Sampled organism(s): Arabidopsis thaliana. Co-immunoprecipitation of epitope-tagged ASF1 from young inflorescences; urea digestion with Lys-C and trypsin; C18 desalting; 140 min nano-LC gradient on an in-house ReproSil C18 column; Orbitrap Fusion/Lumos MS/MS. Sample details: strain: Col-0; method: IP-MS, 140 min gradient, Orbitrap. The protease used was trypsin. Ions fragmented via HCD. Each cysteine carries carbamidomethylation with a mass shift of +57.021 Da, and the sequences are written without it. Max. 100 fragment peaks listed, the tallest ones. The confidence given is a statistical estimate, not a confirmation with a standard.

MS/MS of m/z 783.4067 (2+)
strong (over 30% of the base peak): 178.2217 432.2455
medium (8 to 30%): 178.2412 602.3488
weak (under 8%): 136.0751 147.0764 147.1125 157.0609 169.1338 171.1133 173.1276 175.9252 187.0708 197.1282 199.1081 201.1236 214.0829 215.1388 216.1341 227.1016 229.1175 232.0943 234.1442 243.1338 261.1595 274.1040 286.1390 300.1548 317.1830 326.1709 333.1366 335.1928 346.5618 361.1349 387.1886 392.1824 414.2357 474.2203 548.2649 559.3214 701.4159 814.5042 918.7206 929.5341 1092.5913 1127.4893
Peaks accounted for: y1 = 147.1125; y2 = 234.1442; y3 = 335.1928; y4 = 432.2455; y6 = 602.3488; y7 = 701.4159; y8 = 814.5042; y9 = 929.5341; y10 = 1092.5913; b3 = 232.0943; b4 = 361.1349; b5 = 474.2203; y2-H2O = 216.1341; y3-H2O = 317.1830; y4-H2O = 414.2357; b2-H2O = 157.0609; b3-H2O = 214.0829; a2 = 147.0764; internal GI = 171.1133; internal GE = 187.0708; internal PT = 199.1081; internal DI-CO = 201.1236; internal EL-CO = 215.1388; internal DI = 229.1175; internal EL = 243.1338; internal SGE = 274.1040; internal PTS = 286.1390; internal GEL = 300.1548; internal SGEL = 387.1886; internal LYD = 392.1824; immonium Y = 136.0751
Peptide: SSGELYDIVGIPTSK, almost certain
Calculated mass: 1564.7985 Da
Intensity explained: 52%
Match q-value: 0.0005
Neutral mass: 1564.799 Da
Order not shown by the fragments: S1-G3, G10-I11